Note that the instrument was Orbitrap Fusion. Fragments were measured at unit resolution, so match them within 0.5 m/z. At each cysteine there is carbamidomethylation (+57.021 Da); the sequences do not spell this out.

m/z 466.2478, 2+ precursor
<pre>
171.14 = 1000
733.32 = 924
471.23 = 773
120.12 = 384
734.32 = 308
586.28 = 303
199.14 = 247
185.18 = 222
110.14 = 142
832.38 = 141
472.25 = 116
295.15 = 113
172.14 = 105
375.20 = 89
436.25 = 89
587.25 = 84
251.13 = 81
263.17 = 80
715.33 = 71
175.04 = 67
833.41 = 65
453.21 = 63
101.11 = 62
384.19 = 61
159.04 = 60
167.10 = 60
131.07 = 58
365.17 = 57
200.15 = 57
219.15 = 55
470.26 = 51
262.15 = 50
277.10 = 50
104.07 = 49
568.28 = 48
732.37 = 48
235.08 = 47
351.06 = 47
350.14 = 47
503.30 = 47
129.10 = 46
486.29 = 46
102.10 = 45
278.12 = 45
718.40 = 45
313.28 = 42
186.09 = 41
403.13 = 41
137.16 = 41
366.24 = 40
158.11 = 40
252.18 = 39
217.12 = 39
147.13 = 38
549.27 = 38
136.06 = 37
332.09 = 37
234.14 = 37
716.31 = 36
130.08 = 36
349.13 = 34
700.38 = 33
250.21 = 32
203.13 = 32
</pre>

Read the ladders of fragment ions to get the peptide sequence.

Charge 2+ and m/z 466.2478 put the neutral mass of the precursor at 930.481 Da.

y series, C-terminal residue first, counted from water plus a proton (19.018):
y 185.18: +166.16 = a gap, not read here
y 313.28: +128.10 = K/Q
y 384.19: +70.91 = A
y 471.23: +87.04 = S
y 586.28: +115.05 = D
y 733.32: +147.04 = F
y 832.38: +99.06 = V
Mass difference, last y ion to MH+: 99.11 = V

These singly charged ions give only part of the sequence: VVFDSA(K/Q)<gap 166.16>.

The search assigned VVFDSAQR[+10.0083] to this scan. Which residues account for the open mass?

- R[+10.0083]: calculated 166.109, observed 166.16
The whole peptide comes to 930.480 Da, against 930.481 measured.

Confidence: confident
Matched peaks:
* 171.14 = a2
* 733.32 = y6
* 471.23 = y4
* 120.12 = Imm-F
* 734.32 = y6 isotope
* 586.28 = y5
* 199.14 = b2
* 185.18 = y1
* 832.38 = y7
* 472.25 = y4 isotope
* 295.15 = y2-H2O
* 587.25 = y5 isotope
* 715.33 = y6-H2O
* 833.41 = y7 isotope
* 453.21 = y4-H2O
* 384.19 = y3
* 167.10 = y1-H2O
* 568.28 = y5-H2O
* 313.28 = y2